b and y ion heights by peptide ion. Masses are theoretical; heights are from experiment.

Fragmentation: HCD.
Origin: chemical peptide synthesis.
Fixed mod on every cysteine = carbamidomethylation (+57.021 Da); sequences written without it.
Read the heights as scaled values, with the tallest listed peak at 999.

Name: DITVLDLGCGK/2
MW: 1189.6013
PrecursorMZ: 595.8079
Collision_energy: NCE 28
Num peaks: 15
204.134 40 y2
229.118 320 b2
330.166 290 b3
364.165 50 y3
381.694 20 y7++
421.186 180 y4
429.234 130 b4
481.752 60 y9++
534.270 200 y5
542.318 40 b5
649.297 460 y6
657.345 20 b6
762.381 999 y7
861.450 350 y8
962.498 749 y9

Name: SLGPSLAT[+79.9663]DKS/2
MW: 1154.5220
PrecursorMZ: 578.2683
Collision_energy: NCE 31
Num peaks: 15
106.050 50 y1
201.123 789 b2
234.145 100 y2
258.145 250 b3
349.172 90 y3
355.198 80 b4
449.700 380 y8++
478.210 310 y9++
530.186 70 y4
534.752 30 y10++
601.223 180 y5
714.307 210 y6
801.339 430 y7
898.392 300 y8
955.413 999 y9

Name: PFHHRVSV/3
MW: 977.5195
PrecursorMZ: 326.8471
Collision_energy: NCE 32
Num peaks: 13
118.086 100 y1
191.597 30 b3++
205.118 110 y2
245.128 30 b2
299.177 110 y5++
338.177 130 b5++
367.706 340 y6++
382.187 80 b3
431.228 60 b7++
441.241 30 y7++
460.288 270 y4
597.347 999 y5
734.406 80 y6

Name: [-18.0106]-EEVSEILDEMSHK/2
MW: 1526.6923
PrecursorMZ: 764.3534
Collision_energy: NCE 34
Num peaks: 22
147.113 178 y1
241.082 144 b2
284.172 488 y2
340.150 699 b3
371.204 389 y3
427.182 477 b4
430.203 22 y7++
486.745 78 y8++
502.244 244 y4
551.266 22 y9++
556.225 211 b5
594.782 89 y10++
631.287 322 y5
644.316 22 y11++
669.309 200 b6
746.314 622 y6
782.393 22 b7
859.398 999 y7
972.482 444 y8
1101.525 144 y9
1188.557 200 y10
1287.625 22 y11

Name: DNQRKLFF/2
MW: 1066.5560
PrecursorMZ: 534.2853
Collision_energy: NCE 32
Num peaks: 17
166.086 569 y1
230.077 130 b2
313.155 999 y2
321.670 50 b5++
358.136 30 b3
378.212 579 b6++
419.750 70 y6++
426.239 10 y3
451.746 729 b7++
476.772 519 y7++
514.237 170 b4
554.334 50 y4
642.332 709 b5
710.435 150 y5
755.416 829 b6
838.493 130 y6
902.484 150 b7